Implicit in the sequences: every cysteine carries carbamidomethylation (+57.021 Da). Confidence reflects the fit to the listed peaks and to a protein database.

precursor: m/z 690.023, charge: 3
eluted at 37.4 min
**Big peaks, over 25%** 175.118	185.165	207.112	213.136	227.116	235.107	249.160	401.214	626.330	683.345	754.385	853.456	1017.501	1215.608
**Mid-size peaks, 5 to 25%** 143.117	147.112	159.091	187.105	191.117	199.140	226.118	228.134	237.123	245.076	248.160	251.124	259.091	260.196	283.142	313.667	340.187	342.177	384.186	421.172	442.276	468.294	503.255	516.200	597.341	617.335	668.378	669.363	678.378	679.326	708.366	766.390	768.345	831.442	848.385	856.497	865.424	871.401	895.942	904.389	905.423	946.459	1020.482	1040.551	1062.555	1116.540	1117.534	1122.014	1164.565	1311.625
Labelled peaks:
imm(W): 159.091
y_1: 175.118
a_2: 185.165
PQ internal: 226.118
VAG internal: 228.134
GPQ internal: 283.142
y_5^2: 313.667
y_6^2: 342.177
y_3-17: 384.186
y_3: 401.214
y_5: 626.330
y_6: 683.345
y_7: 754.385
y_8: 853.456
b_9: 1116.540
b_9 iso1: 1117.534
y_11-18: 1164.565
b_10: 1215.608
Top hit: VLLDKMWDDVVAGPQPER 0.90
Chemical formula: C92H146N24O28S
Calculated mass: 2067.0459 Da
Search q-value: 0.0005
Order taken from the database: V1-D9, P14-Q15, P16-E17

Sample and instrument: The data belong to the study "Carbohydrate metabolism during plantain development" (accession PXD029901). Species sampled: Musa AAB Group. For digestion, trypsin was used. The mass spectrometer used for acquisition was Q Exactive.